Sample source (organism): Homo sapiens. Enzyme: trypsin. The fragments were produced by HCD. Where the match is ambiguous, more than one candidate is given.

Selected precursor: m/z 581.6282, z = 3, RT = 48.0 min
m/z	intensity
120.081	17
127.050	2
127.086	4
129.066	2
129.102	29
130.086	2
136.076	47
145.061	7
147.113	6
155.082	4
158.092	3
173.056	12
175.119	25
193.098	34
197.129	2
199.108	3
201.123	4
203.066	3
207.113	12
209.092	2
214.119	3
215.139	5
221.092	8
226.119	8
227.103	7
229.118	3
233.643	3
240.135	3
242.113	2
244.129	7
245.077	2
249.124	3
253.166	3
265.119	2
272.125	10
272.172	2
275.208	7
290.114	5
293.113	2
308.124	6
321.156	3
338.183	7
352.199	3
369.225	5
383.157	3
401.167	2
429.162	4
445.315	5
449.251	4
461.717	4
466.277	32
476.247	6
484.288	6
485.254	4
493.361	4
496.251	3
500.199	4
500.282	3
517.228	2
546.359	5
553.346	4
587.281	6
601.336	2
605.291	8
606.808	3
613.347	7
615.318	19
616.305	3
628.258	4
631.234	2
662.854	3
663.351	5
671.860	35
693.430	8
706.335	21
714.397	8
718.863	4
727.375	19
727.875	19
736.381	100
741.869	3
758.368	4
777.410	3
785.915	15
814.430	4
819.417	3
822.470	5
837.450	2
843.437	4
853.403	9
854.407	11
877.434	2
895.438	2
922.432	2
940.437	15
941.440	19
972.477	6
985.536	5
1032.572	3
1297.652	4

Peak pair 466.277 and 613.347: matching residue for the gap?
The interval measures 147.070 and matches phenylalanine (F), residue mass 147.068.

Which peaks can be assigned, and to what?
175.12 = y1; 338.18 = y2; 466.28 = y3; 233.64 = y3²⁺; 613.35 = y4; 714.40 = y5; 843.44 = y6; 972.48 = y7; 615.32 = y9²⁺; 671.86 = y10²⁺; 736.38 = y11²⁺; 785.92 = y12²⁺; 814.43 = y13²⁺; 173.06 = b2; 272.13 = b3; 401.17 = b4; 158.09 = y1-NH3; 321.16 = y2-NH3; 449.25 = y3-NH3; 606.81 = y9-NH3²⁺; 662.85 = y10-H2O²⁺; 663.35 = y10-NH3²⁺; 727.38 = y11-H2O²⁺; 727.88 = y11-NH3²⁺; 383.16 = b4-H2O; 145.06 = a2; 244.13 = a3; 197.13 = int(LT-H2O); 201.12 = int(VE-CO); 215.14 = int(LT); 229.12 = int(VE); 249.12 = int(TF); 500.28 = int(ELTR); 120.08 = immonium F; 136.08 = immonium Y

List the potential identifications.
DGVELTREETFKYR
Certainty: confident

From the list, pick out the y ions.
y1, y2, y3, y4, y5, y6, y7, y9, y10, y11, y12 and y13.

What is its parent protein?
Myosin-binding protein C, cardiac-type (MYBPC3, Q14896), residues 489 to 502.